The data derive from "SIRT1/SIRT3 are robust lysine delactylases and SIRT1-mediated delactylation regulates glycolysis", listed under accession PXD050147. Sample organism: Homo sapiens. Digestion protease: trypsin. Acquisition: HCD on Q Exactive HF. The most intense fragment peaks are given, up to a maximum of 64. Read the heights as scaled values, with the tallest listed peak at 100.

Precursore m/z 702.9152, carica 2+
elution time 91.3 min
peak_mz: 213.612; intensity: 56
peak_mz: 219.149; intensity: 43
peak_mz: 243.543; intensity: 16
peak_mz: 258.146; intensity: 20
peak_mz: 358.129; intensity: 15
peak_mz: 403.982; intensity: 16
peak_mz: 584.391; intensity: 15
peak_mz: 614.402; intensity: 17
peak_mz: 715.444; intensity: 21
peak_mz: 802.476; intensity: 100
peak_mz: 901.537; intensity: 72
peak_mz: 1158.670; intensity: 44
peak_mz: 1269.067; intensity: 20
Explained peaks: 614.40 y(5), 715.44 y(6), 802.48 y(7), 901.54 y(8), 1158.67 y(11), 219.15 a(2), 258.15 internal SGL
Proposed peptides:
#1 VFSGLVSTGLK(ac)VR (0.90)
Modified residues: acetylation on K11
Elemental formula: C64H109N17O18
Error: +1.6 ppm
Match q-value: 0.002
From protein: Elongation factor 2 (EEF2, P13639)
Location: 416-428
Measured neutral mass: 1403.816 Da
Stretches of unproven order: V1-F2, S3-L5, G9-R13